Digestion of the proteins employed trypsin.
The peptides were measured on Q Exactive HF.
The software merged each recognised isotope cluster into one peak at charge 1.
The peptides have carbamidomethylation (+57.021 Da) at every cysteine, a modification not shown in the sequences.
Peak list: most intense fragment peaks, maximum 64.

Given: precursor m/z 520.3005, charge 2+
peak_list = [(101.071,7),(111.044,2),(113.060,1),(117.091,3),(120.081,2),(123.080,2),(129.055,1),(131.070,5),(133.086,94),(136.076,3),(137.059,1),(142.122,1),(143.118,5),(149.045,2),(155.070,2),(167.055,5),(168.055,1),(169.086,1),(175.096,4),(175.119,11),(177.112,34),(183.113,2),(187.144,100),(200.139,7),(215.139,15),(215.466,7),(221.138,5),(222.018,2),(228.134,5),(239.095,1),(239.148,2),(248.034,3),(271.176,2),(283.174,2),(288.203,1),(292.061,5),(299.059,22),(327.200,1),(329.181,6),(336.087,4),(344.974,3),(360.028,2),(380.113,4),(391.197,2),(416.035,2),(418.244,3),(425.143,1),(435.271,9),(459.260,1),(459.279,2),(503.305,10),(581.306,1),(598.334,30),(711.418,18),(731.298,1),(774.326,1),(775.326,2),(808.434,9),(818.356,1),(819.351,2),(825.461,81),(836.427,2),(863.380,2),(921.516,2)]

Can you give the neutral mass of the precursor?
1038.586 Da, which is the difference m/z − 1.00728 multiplied by 2.

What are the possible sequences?
TLNLYFLR
Conf.: confident, 99%

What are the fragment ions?
m/z 187.144: a2
m/z 825.461: y6
m/z 598.334: y4
m/z 711.418: y5
m/z 215.139: b2
m/z 175.119: y1
m/z 808.434: y6-NH3
m/z 435.271: y3
m/z 200.139: internal LN-CO
m/z 329.181: b3
m/z 228.134: internal LN
m/z 418.244: y3-NH3
m/z 136.076: immonium Y
m/z 391.197: internal NLY
m/z 120.081: immonium F
m/z 271.176: y2-NH3
m/z 921.516: y7-NH3
m/z 581.306: y4-NH3
m/z 288.203: y2

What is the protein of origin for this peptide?
phosphoglycerate mutase (2,3-diphosphoglycerate-dependent) (sll0395, Q55734), residues 2 to 9.